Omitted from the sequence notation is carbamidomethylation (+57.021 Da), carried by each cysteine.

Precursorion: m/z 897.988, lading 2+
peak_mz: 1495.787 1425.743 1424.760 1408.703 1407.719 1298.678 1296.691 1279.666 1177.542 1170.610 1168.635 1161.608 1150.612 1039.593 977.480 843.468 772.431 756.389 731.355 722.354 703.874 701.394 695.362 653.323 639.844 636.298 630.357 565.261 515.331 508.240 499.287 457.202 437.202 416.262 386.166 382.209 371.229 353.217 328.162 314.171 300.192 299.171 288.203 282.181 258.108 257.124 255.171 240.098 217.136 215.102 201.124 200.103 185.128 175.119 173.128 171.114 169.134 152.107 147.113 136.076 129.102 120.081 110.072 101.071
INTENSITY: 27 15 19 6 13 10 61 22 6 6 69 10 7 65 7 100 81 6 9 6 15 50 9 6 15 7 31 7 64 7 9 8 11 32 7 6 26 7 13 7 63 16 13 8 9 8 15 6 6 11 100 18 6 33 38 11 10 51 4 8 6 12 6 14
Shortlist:
1. SLVAQQEK(+68.03)AAADVQLR (99%)
Formula: C77H131N23O26; Calculated monoisotopic mass: 1793.9636 Da; Share of listed intensity explained: 81%; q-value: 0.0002; Source protein: Thiol:disulfide interchange protein DsbA (dsbA, P0AEG5); Position in protein: 152-167; Protein's organism: Escherichia coli; Precursor neutral mass: 1793.961 Da; Order taken from the database: S1-L2
Peak identities: 101.07 Q immonium | 171.11 int. VA | 173.13 a2 | 175.12 y1 | 200.10 int. AQ | 201.12 b2 | 215.10 int. DV | 240.10 int. QE-H2O | 257.12 int. QQ | 258.11 int. QE | 282.18 b3-H2O | 288.20 y2 | 299.17 int. VAQ | 300.19 b3 | 328.16 int. AQQ | 353.22 b4-H2O | 371.23 b4 | 386.17 int. QQE | 416.26 y3 | 457.20 int. AQQE | 499.29 b5 | 515.33 y4 | 630.36 y5 | 639.84 y11-H2O²⁺ | 701.39 y6 | 703.87 y12-H2O²⁺ | 756.39 b7 | 772.43 y7 | 843.47 y8 | 1039.59 y9 | 1150.61 y10-H2O | 1168.64 y10 | 1279.67 y11-NH3 | 1296.69 y11 | 1407.72 y12-NH3 | 1424.76 y12 | 1495.79 y13

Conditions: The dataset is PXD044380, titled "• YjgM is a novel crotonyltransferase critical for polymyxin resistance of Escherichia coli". The origin of the sample is Escherichia coli. The study asks whether lysine crotonylation occurs in Escherichia coli and how the crotonyltransferase YjgM affects polymyxin resistance through crotonylation of PmrA. Crotonylated peptides were enriched from whole-cell protein digests and analysed by LC-MS/MS. Only one wild-type run is deposited here. The sample: material: whole-cell protein; genotype: wild type; extract: crotonyl-lysine peptide enrichment. Proteolysis was carried out with trypsin. Instrument: Q Exactive; fragmentation: HCD.